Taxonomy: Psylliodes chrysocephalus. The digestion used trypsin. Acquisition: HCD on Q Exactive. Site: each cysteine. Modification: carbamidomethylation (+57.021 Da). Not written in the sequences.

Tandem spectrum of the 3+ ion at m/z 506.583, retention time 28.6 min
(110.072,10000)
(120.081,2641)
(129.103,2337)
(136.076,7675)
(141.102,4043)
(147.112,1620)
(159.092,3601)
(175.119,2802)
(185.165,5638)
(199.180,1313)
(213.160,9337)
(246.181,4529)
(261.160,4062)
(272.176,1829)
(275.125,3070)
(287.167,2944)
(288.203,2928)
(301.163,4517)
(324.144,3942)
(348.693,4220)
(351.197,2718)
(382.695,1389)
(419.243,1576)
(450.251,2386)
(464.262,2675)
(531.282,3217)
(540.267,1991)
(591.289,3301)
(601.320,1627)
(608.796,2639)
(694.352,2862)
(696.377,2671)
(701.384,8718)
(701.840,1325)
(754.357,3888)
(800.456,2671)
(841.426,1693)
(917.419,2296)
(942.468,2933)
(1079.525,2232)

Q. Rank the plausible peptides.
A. HVNLHYYGDMIR - 0.99

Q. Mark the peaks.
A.
| m/z | ion |
|---|---|
| 175.119 | y1 |
| 288.203 | y2 |
| 419.243 | y3 |
| 591.289 | y5 |
| 754.357 | y6 |
| 917.419 | y7 |
| 464.262 | b4 |
| 601.320 | b5 |
| 301.163 | b5²⁺ |
| 382.695 | b6²⁺ |
| 110.072 | immonium H |
| 136.076 | immonium Y |

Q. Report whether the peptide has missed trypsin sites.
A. None were missed.